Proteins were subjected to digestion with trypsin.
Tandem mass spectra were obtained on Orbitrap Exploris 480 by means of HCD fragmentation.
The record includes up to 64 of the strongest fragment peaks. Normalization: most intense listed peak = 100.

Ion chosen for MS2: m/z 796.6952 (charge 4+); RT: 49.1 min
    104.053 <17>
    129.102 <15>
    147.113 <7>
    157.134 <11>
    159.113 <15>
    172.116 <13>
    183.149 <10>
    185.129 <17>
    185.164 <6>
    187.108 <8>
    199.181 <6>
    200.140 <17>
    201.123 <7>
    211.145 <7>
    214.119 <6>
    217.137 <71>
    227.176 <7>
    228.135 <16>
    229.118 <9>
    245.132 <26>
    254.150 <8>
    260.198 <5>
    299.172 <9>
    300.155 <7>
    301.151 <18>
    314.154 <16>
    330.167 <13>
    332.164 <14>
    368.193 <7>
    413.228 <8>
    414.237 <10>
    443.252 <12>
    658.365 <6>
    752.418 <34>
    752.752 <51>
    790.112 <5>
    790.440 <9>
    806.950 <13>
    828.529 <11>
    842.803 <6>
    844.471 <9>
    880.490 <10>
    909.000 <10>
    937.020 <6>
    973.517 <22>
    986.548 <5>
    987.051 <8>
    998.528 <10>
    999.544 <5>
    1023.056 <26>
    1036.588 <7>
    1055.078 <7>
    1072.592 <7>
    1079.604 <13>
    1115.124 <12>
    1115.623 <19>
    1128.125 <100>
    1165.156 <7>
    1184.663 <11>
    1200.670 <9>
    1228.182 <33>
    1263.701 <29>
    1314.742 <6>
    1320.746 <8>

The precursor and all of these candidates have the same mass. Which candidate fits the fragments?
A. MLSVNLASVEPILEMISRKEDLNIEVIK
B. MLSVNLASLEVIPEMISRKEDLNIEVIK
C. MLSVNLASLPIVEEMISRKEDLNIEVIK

Choose C, MLSVNLASLPIVEEMISRKEDLNIEVIK. b and y ions matched in the spectrum: 16 for A, 18 for B and 20 for C.

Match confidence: 99%
Annotated peaks:
| m/z | ion |
|---|---|
| 1128.125 | y19^2+ |
| 217.137 | a2 |
| 752.752 | y19^3+ M+1 |
| 752.418 | y19^3+ |
| 1228.182 | y21^2+ |
| 1263.701 | y22^2+ |
| 245.132 | b2 |
| 1023.056 | y17^2+ |
| 973.517 | y16^2+ |
| 301.151 | internal-SVN |
| 185.129 | internal-LA |
| 200.140 | internal-NL-28 |
| 104.053 | immonium M |
| 314.154 | b3-18 |
| 228.135 | internal-NL |
| 159.113 | internal-SV-28 |
| 129.102 | y1-18 |
| 332.164 | b3 |
| 1079.604 | y18^2+ |
| 157.134 | internal-LA-28 |
| 828.529 | y7 |
| 1184.663 | y20^2+ |
| 880.490 | y23^3+ |
| 183.149 | internal-LP-28 |
| 414.237 | internal-LSVN |
| 909.000 | y15^2+ |
| 299.172 | internal-NLA |
| 229.118 | internal-VE |
| 844.471 | y14^2+ |
| 790.440 | y20^3+ M+1 |
| 413.228 | b4-18 |
| 187.108 | internal-SV |
| 147.113 | y1 |
| 211.145 | internal-LP |
| 201.123 | internal-LS |
| 1072.592 | y9 |
| 214.119 | internal-VN |
| 658.365 | b6 |
| 842.803 | y22^3+ |
| 790.112 | y20^3+ |
| 260.198 | y2 |